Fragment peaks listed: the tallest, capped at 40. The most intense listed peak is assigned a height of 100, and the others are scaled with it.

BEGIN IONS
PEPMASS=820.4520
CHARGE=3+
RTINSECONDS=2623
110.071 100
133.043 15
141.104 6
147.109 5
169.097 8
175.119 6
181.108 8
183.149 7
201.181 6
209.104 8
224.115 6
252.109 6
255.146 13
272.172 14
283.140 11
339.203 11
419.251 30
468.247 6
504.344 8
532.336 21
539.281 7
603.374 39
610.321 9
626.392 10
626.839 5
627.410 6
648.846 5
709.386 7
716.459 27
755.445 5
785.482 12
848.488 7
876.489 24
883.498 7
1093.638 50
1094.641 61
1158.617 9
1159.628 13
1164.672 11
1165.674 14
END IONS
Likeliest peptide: (+304.21)-NLALC(+57.02)PANHAPLQEAAVIPR
Reliability: 0.99
Modified residues: an iTRAQ 8-plex tag on the N-terminus and carbamidomethylation on C5
Calculated mass: 2458.3422 Da
Share of listed intensity explained: 89%
Bonds covered: 13 of 19
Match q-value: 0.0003
Measured neutral mass: 2458.334 Da
Order not fixed by the main ion series: P6-N8, P11-L12, A15-I18
What each peak is:
110.071 H immonium
133.043 C(cam) immonium
169.097 internal PA
175.119 y1
181.108 internal HA-CO
209.104 internal HA
224.115 internal NH-CO
252.109 internal NH
255.146 y2-NH3
272.172 y2
283.140 internal PAN
339.203 internal PLQ
419.251 b1
468.247 internal PLQE
504.344 a2
532.336 b2
539.281 internal PLQEA
603.374 b3
610.321 internal PLQEAA
626.392 y6
716.459 b4
755.445 y7
876.489 b5
883.498 y8
1093.638 y10
1094.641 y10+i
1158.617 b8
1159.628 b8+i
1164.672 y11
1165.674 y11+i

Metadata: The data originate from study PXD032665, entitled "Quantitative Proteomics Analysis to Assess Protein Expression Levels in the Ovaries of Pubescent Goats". The specimen is from Capra hircus. Sample details: strain: Anhui white goat; material: ovary; itraq mix: prepubertal and pubertal ovaries. The protein sample was treated with trypsin for digestion. Data acquired on Q Exactive HF.